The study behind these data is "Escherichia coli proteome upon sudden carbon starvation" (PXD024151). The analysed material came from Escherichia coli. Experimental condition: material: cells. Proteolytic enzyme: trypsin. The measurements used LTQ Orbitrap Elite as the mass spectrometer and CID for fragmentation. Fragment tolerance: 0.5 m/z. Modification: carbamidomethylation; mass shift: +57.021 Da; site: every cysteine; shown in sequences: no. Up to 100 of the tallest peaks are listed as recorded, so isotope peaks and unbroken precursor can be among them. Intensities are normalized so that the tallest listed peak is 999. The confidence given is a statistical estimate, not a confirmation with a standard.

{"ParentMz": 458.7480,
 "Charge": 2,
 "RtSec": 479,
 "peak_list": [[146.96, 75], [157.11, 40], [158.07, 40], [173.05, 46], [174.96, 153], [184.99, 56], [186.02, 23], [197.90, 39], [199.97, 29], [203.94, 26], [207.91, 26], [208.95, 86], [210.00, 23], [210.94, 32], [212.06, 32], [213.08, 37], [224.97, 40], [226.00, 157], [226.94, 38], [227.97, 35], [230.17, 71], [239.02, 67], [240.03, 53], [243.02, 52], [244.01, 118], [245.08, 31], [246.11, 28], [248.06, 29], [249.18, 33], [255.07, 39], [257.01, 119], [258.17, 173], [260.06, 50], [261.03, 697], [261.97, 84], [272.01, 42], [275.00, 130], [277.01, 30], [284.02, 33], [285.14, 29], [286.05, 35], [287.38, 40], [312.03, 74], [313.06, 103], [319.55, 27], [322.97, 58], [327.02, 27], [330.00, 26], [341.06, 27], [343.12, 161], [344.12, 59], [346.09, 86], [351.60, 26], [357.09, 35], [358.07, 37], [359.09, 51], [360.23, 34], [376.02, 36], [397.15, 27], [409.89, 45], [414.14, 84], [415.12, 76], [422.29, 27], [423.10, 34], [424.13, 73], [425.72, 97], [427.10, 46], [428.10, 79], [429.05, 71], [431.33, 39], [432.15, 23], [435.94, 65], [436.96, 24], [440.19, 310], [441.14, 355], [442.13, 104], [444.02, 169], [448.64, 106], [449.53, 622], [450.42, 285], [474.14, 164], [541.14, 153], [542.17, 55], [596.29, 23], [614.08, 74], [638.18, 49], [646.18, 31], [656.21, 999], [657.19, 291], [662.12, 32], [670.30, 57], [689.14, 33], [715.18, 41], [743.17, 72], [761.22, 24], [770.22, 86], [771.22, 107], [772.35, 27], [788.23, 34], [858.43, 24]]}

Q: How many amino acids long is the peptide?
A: Number of residues: 8.

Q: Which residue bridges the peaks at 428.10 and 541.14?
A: Observed 113.04, residue mass 113.08, matched to leucine or isoleucine (L/I).

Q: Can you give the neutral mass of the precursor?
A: That works out to 915.481 Da: (m/z − 1.00728) × 2.

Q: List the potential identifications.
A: AREAIDNK
Probability correct: 0.99
Competing matches: none close

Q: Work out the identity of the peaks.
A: y1 (146.96); a2 (199.97); b2-NH3 (210.94); y2-NH3 (244.01); y2 (261.03); b3 (357.09); y3 (376.02); b4 (428.10); precursor-H2O^2 (449.53); b5 (541.14); b6-H2O (638.18); b6 (656.21); b6 13C (657.19); y6 (689.14); b7 (770.22)